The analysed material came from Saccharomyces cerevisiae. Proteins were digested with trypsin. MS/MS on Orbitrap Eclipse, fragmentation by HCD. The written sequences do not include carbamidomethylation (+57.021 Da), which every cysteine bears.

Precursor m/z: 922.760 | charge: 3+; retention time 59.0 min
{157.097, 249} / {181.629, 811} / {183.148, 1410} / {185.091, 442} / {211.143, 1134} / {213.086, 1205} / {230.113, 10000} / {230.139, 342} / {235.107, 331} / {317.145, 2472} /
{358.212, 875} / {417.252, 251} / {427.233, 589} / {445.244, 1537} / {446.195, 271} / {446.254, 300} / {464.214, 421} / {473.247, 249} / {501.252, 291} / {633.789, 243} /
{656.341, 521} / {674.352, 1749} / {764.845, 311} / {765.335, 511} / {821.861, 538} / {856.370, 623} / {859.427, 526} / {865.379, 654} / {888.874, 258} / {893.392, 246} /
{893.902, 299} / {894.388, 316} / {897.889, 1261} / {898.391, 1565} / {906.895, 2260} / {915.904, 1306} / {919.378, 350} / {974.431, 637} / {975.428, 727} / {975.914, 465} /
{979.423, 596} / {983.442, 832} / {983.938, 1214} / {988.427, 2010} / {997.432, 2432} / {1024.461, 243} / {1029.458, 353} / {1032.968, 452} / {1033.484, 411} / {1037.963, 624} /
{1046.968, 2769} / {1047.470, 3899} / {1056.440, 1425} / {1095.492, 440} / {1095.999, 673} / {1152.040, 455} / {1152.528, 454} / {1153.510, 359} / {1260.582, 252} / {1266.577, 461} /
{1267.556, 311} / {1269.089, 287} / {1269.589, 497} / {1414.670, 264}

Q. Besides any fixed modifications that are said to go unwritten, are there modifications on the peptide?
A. The answer is no.

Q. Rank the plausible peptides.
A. SIYHSDTDHPIFDNSTYVPIFSPN
Chance of being right: 99%
Also possible: none in contention

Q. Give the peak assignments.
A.
ion	m/z
int. SP-CO	157.097
int. PI-CO	183.148
int. SP	185.091
int. PI	211.143
y2-NH3	213.086
y2	230.113
int. FS	235.107
y3	317.145
int. PIF	358.212
int. PIFS	445.244
y4	464.214
b4	501.252
b11^2+	633.789
y6-H2O	656.341
y6	674.352
b13^2+	764.845
b14^2+	821.861
b15-H2O^2+	856.370
b15^2+	865.379
b16-H2O^2+	906.895
b16^2+	915.904
b8	919.378
b17-H2O^2+	988.427
b17^2+	997.432
b18-H2O^2+	1037.963
b18^2+	1046.968
b18^2+ 13C	1047.470
b9	1056.440
b19^2+	1095.492
b19^2+ 13C	1095.999
b20^2+	1152.040
b10	1153.510
b22-NH3^2+	1260.582
b11	1266.577
b22^2+	1269.089
b22^2+ 13C	1269.589

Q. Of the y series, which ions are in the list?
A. y2, y3, y4 and y6.

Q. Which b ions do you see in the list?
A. b4, b8, b9, b10, b11, b13, b14, b15, b16, b17, b18, b19, b20 and b22.

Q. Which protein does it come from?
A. Tricalbin-3 (TCB3, Q03640), residues 835 to 858.